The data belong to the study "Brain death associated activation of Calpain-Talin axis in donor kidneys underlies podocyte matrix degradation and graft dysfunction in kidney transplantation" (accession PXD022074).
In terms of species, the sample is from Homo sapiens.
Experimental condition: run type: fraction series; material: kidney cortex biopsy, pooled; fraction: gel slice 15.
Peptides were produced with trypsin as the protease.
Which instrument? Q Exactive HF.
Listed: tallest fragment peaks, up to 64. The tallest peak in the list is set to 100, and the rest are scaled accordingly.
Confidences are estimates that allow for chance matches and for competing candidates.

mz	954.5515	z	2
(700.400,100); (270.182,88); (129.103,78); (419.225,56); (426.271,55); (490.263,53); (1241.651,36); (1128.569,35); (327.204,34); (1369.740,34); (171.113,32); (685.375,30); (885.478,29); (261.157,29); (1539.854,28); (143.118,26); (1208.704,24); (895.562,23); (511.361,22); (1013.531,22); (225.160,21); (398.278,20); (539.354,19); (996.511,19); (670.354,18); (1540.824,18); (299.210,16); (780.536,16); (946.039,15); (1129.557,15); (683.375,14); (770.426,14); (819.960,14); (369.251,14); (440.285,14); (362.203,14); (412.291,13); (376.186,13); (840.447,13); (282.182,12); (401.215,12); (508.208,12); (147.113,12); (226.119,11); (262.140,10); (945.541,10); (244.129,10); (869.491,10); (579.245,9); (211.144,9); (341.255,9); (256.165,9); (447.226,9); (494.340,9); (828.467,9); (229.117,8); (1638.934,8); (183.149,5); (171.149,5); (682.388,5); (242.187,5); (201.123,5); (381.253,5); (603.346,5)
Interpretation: GIVVGIKLDQGGAPLAGTNK (0.99)
Chemical formula: C84H146N24O26
Calculated mass: 1907.0840 Da
Mass error: +2.3 ppm
Explained intensity: 85%
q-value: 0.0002
Taxon: Homo sapiens
Residues the ladder does not order: G1-I2, G12-A13
Peak identities: y1 147.11, y2 261.16, y3 362.20, y4 419.23, y5 490.26, y6 603.35, y7 700.40, y9 828.47, y10 885.48, y11 1013.53, y12 1128.57, y13 1241.65, y14 1369.74, y14^2 685.38, y16 1539.85, y16^2 770.43, y17 1638.93, y17^2 819.96, y18^2 869.49, b2 171.11, b3 270.18, b4 369.25, b5 426.27, b6 539.35, b8 780.54, b9 895.56, b13 1208.70, y1-H2O 129.10, y2-NH3 244.13, y4-H2O 401.22, y7-H2O 682.39, y7-NH3 683.38, y11-NH3 996.51, a2 143.12, a3 242.19, a4 341.26, a5 398.28, a6 511.36, precursor-H2O^2 945.54, precursor-NH3^2 946.04, internal-PL-CO 183.15, internal-LD-CO 201.12, internal-PL 211.14, internal-GAP 226.12, internal-LD 229.12, internal-VVG 256.17, internal-APL 282.18, internal-GIK 299.21, internal-GIKL 412.29